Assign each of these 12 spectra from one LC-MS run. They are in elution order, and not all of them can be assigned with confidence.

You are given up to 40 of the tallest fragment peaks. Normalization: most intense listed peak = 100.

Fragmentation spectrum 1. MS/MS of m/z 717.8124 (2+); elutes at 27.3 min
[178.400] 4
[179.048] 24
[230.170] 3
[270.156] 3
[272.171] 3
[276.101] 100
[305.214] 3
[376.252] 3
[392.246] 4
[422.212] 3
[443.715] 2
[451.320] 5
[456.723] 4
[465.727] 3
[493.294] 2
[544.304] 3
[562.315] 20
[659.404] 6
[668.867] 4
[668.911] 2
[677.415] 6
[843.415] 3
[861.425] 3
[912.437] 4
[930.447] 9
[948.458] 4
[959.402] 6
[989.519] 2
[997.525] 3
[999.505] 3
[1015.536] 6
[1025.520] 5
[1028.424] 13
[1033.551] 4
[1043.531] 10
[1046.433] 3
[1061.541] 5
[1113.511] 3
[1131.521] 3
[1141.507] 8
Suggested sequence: (tmtpro)-STS(ph)PSDSLPC(cam) (0.90); (tmtpro)-STSPS(ph)DSLPC(cam) (0.05)
Calculated mass: 1433.6070 Da
Intensity explained: 65%
Organism: Homo sapiens
Cleavage: one end was not made by the enzyme
Marked peaks (best match): [(276.101, "y2"), (179.048, "y1"), (562.315, "b3-H3PO4"), (1028.424, "b7-H2O"), (1141.507, "b8-H2O"), (959.402, "b6"), (1061.541, "b8-H3PO4"), (392.246, "b1"), (948.458, "b7-H3PO4"), (861.425, "b6-H3PO4"), (305.214, "whole tag"), (1046.433, "b7"), (493.294, "b2")]

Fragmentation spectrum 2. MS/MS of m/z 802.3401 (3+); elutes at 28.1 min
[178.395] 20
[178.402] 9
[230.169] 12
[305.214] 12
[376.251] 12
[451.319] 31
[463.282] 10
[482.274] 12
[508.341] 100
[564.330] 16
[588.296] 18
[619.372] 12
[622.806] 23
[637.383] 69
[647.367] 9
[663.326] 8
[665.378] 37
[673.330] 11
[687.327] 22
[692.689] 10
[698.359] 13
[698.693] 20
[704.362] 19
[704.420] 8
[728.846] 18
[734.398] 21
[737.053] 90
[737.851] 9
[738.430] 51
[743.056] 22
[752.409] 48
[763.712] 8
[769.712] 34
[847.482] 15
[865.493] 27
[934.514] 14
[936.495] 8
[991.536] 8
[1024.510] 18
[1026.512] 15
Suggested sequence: (tmtpro)-ASTTSLS(ph)GS(ph)DS(ph)ETEGK(tmtpro) (0.95)
Calculated mass: 2403.9982 Da
Intensity explained: 54%
Organism: Homo sapiens
Marked peaks: [(508.341, "y2"), (637.383, "y3"), (738.430, "y4"), (752.409, "b5"), (665.378, "b4"), (451.319, "y1"), (865.493, "b6"), (734.398, "b5-H2O"), (564.330, "b3"), (847.482, "b6-H2O"), (934.514, "b7-H3PO4"), (376.251, "b1"), (305.214, "whole tag"), (619.372, "y3-H2O"), (463.282, "b2"), (647.367, "b4-H2O"), (991.536, "b8-H3PO4"), (936.495, "y6-H3PO4")]

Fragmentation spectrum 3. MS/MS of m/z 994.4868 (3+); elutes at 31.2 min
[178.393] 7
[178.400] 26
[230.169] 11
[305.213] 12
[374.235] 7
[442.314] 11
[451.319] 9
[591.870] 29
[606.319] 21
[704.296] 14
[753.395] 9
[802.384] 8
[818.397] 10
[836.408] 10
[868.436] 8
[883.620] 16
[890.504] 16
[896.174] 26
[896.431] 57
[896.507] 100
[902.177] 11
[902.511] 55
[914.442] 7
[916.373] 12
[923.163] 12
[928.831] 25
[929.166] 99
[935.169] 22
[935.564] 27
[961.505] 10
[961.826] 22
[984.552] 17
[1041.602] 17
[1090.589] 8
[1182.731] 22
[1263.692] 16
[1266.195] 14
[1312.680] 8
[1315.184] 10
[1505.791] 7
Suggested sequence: (tmtpro)-S(ph)YS(ph)PDGK(tmtpro)ES(ph)PSDK(tmtpro)K(tmtpro) (0.85); something else (0.15)
Calculated mass: 2980.4379 Da
Intensity explained: 26%
Organism: Homo sapiens
Marked peaks: [(591.870, "y5++"), (935.564, "y9-H3PO4++"), (961.826, "precursor-H3PO4+++"), (1182.731, "y5"), (1041.602, "y11-H3PO4++"), (984.552, "y9++"), (883.620, "y2"), (704.296, "b3-H3PO4"), (305.213, "whole tag"), (916.373, "b5-H3PO4"), (442.314, "y2++"), (451.319, "y1"), (1090.589, "y11++")]

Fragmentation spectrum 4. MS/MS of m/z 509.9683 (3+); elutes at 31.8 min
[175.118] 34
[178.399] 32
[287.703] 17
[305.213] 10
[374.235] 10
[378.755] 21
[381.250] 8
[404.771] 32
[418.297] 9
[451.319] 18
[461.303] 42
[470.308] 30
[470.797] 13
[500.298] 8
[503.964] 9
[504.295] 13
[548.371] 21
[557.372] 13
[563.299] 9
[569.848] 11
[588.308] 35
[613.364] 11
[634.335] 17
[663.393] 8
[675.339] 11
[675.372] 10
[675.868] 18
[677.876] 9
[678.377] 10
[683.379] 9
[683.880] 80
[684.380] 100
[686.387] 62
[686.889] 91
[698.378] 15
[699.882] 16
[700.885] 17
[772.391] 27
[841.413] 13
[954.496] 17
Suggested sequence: (tmtpro)-LRLS(-h2o)PSPTSQR (0.90)
Calculated mass: 1526.8854 Da
Intensity explained: 28%
Organism: Homo sapiens
Marked peaks: [(588.308, "y5"), (175.118, "y1"), (772.391, "y7"), (378.755, "b4++"), (954.496, "y9"), (287.703, "b2++"), (470.797, "b6++"), (841.413, "y8"), (504.295, "precursor-NH3+++"), (557.372, "b2-NH3"), (675.339, "y6"), (613.364, "b9++"), (569.848, "b8++"), (305.213, "whole tag"), (503.964, "precursor-H2O+++"), (418.297, "b1")]

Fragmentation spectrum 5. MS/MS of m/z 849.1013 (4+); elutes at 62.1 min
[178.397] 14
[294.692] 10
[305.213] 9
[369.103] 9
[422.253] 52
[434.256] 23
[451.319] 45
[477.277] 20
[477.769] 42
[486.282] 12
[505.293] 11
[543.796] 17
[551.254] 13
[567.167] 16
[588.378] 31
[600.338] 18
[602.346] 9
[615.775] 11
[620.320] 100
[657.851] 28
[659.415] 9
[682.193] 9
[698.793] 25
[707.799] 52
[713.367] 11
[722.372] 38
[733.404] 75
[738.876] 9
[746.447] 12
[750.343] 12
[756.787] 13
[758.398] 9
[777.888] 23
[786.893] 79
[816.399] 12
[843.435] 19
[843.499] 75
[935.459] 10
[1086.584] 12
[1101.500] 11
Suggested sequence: (tmtpro)-EADIDS(ph)S(ph)DES(ph)DIEEDIDQPSAHK(tmtpro) (0.90)
Calculated mass: 3392.3756 Da
Intensity explained: 78%
Organism: Homo sapiens
Marked peaks: [(620.320, "b3"), (786.893, "y11++"), (843.499, "y5"), (733.404, "b4"), (422.253, "y5++"), (451.319, "y1"), (477.769, "y6-NH3++"), (722.372, "y10++"), (588.378, "y2"), (657.851, "y9++"), (434.256, "b1"), (777.888, "y11-H2O++"), (477.277, "y6-H2O++"), (843.435, "y12++"), (600.338, "y8++"), (543.796, "y7++"), (1086.584, "y7"), (486.282, "y6++"), (746.447, "y4"), (713.367, "y10-H2O++"), (505.293, "b2"), (935.459, "y14-H3PO4++"), (294.692, "y2++"), (659.415, "y3"), (305.213, "whole tag")]

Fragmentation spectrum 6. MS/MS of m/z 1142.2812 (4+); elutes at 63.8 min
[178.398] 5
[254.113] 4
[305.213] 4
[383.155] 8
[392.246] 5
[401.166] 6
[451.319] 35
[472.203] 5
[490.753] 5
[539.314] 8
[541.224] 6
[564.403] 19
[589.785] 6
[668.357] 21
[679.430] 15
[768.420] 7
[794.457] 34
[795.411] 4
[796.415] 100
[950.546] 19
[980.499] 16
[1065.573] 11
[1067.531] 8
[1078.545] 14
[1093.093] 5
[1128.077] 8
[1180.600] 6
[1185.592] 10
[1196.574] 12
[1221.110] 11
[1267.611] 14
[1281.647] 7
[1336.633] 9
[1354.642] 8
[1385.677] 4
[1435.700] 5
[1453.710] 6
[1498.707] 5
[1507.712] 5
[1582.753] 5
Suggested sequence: (tmtpro)-SFEQPSSEASVEDSNQADVK(tmtpro)S(ph)DEETDDGVDDLK(tmtpro) selected as M+1 (0.95)
Calculated mass: 4564.0959 Da
Intensity explained: 90%
Organism: Homo sapiens
Marked peaks: [(796.415, "b4"), (451.319, "y1"), (794.457, "y4"), (668.357, "b3"), (564.403, "y2"), (950.546, "y6"), (980.499, "b6"), (679.430, "y3"), (1078.545, "y14-H3PO4++"), (1267.611, "b9"), (1196.574, "b8"), (1221.110, "y17-H3PO4++"), (1065.573, "y7"), (1185.592, "y16-H3PO4++"), (1336.633, "b10-H2O"), (1354.642, "b10"), (1128.077, "y15-H3PO4++"), (539.314, "b2"), (1067.531, "b7"), (768.420, "a4"), (1281.647, "y9"), (1453.710, "b11"), (401.166, "int(PSSE)"), (1180.600, "y8"), (1435.700, "b11-H2O"), (1582.753, "b12"), (392.246, "b1"), (1507.712, "y22-H3PO4++"), (472.203, "int(PSSEA)"), (1385.677, "y20-H3PO4++"), (305.213, "whole tag")]

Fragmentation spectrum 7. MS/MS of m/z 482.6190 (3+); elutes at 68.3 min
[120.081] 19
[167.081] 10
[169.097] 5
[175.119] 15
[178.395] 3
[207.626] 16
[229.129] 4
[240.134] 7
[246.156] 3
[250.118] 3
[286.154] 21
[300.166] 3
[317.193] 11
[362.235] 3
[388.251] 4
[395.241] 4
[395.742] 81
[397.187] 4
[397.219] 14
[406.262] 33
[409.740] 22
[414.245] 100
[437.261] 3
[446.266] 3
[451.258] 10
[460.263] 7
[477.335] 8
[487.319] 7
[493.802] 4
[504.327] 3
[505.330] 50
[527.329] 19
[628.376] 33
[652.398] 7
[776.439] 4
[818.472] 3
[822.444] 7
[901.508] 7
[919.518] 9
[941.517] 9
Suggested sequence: (tmtpro)-TVFS(-h2o)PTLPAAR (0.85); something else (0.15)
Calculated mass: 1444.8363 Da
Intensity explained: 68%
Organism: Homo sapiens
Marked peaks: [(414.245, "y4"), (505.330, "b2"), (406.262, "b1"), (628.376, "y6"), (120.081, "F immonium"), (527.329, "y5"), (207.626, "y4++"), (175.119, "y1"), (397.219, "y4-NH3"), (317.193, "y3"), (167.081, "int(S(-h2o)P)"), (941.517, "y9"), (919.518, "b6"), (477.335, "a2"), (487.319, "b2-H2O"), (652.398, "b3"), (901.508, "b6-H2O"), (240.134, "int(PAA)"), (169.097, "int(PA)"), (229.129, "y2-NH3"), (776.439, "y8-H2O"), (246.156, "y2"), (818.472, "b5"), (300.166, "y3-NH3")]

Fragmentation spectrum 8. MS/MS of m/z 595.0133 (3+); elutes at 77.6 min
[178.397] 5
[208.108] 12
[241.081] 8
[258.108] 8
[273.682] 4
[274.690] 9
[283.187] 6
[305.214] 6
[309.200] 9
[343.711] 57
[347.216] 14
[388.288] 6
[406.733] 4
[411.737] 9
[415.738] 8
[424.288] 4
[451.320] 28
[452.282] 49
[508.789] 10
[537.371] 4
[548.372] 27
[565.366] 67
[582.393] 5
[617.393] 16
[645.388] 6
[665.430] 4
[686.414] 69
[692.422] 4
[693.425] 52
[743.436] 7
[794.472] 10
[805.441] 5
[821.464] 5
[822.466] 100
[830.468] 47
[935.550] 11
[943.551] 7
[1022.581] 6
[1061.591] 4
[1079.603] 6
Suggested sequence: (tmtpro)-FIQELSGSS(-h2o)PK(tmtpro) (0.90)
Calculated mass: 1782.0173 Da
Intensity explained: 87%
Organism: Homo sapiens
Marked peaks: [(822.466, "b4"), (686.414, "y4-H2O"), (565.366, "b2"), (343.711, "y4-H2O++"), (693.425, "b3"), (452.282, "b1"), (830.468, "y6-H2O"), (451.320, "y1"), (548.372, "y2"), (617.393, "y3"), (935.550, "b5"), (794.472, "a4"), (309.200, "y3++"), (274.690, "y2++"), (415.738, "y6-H2O++"), (258.108, "int(QE)"), (943.551, "y7-H2O"), (743.436, "y5-H2O"), (305.214, "whole tag"), (1079.603, "b7"), (1022.581, "b6"), (805.441, "b4-NH3"), (1061.591, "b7-H2O"), (424.288, "a1"), (537.371, "a2"), (665.430, "a3")]

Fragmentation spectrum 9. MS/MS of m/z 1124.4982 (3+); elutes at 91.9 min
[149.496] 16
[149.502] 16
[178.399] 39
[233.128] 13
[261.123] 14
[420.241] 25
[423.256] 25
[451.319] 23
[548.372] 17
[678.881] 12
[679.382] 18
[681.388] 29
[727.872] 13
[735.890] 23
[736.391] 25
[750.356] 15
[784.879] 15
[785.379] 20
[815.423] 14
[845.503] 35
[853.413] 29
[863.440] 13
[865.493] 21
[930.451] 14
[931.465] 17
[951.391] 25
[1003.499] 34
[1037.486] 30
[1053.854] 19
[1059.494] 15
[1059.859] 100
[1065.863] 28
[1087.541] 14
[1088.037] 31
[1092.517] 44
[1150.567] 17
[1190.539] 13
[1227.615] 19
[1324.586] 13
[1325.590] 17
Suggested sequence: (tmtpro)-AYFEDEEEDSSNVDLPYIPAENS(ph)PTR (0.50); (tmtpro)-AYFEDEEEDSSNVDLPYIPAENSPT(ph)R (0.10); something else (0.40)
Marked peaks (best match): [(853.413, "y8-H3PO4"), (951.391, "y8"), (1325.590, "y11 13C"), (1059.494, "b6"), (815.423, "b4"), (930.451, "b5"), (727.872, "y13-H3PO4++"), (1324.586, "y11")]

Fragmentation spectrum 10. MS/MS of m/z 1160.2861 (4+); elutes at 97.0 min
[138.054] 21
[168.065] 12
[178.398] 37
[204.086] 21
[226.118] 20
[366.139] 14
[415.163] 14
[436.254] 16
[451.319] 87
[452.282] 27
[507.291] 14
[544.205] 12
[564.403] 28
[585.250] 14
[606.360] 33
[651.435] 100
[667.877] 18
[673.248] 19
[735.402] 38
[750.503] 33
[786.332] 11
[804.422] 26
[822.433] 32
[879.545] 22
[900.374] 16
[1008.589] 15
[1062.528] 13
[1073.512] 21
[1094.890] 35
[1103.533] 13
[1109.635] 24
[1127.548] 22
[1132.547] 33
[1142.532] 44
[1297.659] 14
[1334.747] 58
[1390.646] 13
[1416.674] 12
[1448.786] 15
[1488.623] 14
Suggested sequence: (tmtpro)-MAVESPS(ph)DSAENGQQIMDEPMGEEEINPQTEEVSIK(tmtpro) selected as M+1 (0.55); (tmtpro)-MAVESPSDS(ph)AENGQQIMDEPMGEEEINPQTEEVSIK(tmtpro) selected as M+1 (0.20); (tmtpro)-MAVES(ph)PSDSAENGQQIMDEPMGEEEINPQTEEVSIK(tmtpro) selected as M+1 (0.10); something else (0.15)
Organism: Homo sapiens
Marked peaks (best match): [(651.435, "y3"), (451.319, "y1"), (1334.747, "y9"), (735.402, "b4"), (750.503, "y4"), (606.360, "b3"), (822.433, "b5"), (564.403, "y2"), (804.422, "b5-H2O"), (1109.635, "y7"), (879.545, "y5"), (226.118, "int(PQ)"), (673.248, "int(PMGEEE)"), (667.877, "y9++"), (436.254, "b1"), (1008.589, "y6"), (1448.786, "y10"), (415.163, "int(EPMG)"), (507.291, "b2"), (1488.623, "b11"), (585.250, "int(PQTEE)"), (1390.646, "b11-H3PO4"), (1103.533, "b8-H3PO4"), (544.205, "int(PMGEE)"), (1416.674, "y22-H2O++")]

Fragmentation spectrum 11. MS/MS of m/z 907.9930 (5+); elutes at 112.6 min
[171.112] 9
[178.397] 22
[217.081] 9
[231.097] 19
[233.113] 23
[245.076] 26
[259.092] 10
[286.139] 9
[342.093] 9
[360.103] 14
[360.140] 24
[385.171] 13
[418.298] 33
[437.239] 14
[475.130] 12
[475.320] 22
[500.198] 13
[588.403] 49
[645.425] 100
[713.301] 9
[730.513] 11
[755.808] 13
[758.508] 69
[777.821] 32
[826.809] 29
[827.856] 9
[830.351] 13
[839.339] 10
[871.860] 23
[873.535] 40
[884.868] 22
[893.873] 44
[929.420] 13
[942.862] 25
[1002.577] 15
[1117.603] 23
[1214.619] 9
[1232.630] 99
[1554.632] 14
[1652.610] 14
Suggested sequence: (tmtpro)-LGLGIDEDDPTADDTSAAVTEEMPPLEGDDDTS(ph)RMEEVD selected as M+1 (0.65); (tmtpro)-LGLGIDEDDPTADDTSAAVTEEMPPLEGDDDT(ph)SRMEEVD selected as M+1 (0.25)
Organism: Homo sapiens
Marked peaks (best match): [(645.425, "b4"), (1232.630, "b9"), (758.508, "b5"), (588.403, "b3"), (893.873, "y16-H3PO4++"), (873.535, "b6"), (418.298, "b1"), (245.076, "int(DE)"), (942.862, "y16++"), (360.140, "int(TEE)"), (233.113, "y2"), (1117.603, "b8"), (475.320, "b2"), (231.097, "int(TE)"), (1002.577, "b7"), (1554.632, "y29-H3PO4++"), (360.103, "int(DED)"), (437.239, "int(PPLE)"), (500.198, "int(PTADD)"), (385.171, "int(DPTA)"), (475.130, "int(DEDD)"), (730.513, "a5"), (259.092, "int(EE)"), (217.081, "int(DT)"), (171.112, "int(GL)"), (1214.619, "b9-H2O"), (286.139, "int(GID)"), (342.093, "int(DED-H2O)")]

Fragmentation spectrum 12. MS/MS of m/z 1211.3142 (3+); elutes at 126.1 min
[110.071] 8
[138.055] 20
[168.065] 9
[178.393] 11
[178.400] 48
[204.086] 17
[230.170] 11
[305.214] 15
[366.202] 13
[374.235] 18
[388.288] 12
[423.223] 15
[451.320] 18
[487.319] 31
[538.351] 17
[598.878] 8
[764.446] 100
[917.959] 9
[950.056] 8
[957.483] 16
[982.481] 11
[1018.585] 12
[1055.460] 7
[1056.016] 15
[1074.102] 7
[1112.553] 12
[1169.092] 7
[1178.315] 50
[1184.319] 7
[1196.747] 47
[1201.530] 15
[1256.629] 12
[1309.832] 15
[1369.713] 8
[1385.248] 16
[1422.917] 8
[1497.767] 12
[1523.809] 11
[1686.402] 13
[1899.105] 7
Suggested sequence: (tmtpro)-S(ph)LPEEDVAEIQHAEEFLIK(tmtpro)PESK(tmtpro) selected as M+1 (0.99)
Calculated mass: 3629.9051 Da
Intensity explained: 70%
Organism: Homo sapiens
Marked peaks: [(764.446, "y4"), (1178.315, "precursor-H3PO4+++"), (1196.747, "y5"), (487.319, "b2-H3PO4"), (451.320, "y1"), (538.351, "y2"), (1385.248, "b19-H3PO4++"), (957.483, "b6-H3PO4"), (305.214, "whole tag"), (1309.832, "y6"), (1056.016, "b16-H3PO4++"), (1112.553, "b17-H3PO4++"), (1018.585, "y12++"), (1256.629, "b9-H3PO4"), (1497.767, "b11-H3PO4"), (982.481, "b15-H3PO4++"), (1523.809, "y21++"), (917.959, "b14-H3PO4++"), (1422.917, "y7"), (598.878, "y5++"), (950.056, "y11++"), (1369.713, "b10-H3PO4"), (110.071, "H immonium"), (1899.105, "y11"), (1074.102, "y13-NH3++"), (1169.092, "b18-H3PO4++"), (1055.460, "b6")]

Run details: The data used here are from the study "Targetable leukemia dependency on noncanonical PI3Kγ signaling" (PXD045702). The sample is from Homo sapiens. Conditions of this sample: extract: phosphopeptide enrichment (Fe-NTA). Digest: trypsin. Instrument: Orbitrap Fusion Lumos; fragmentation: HCD.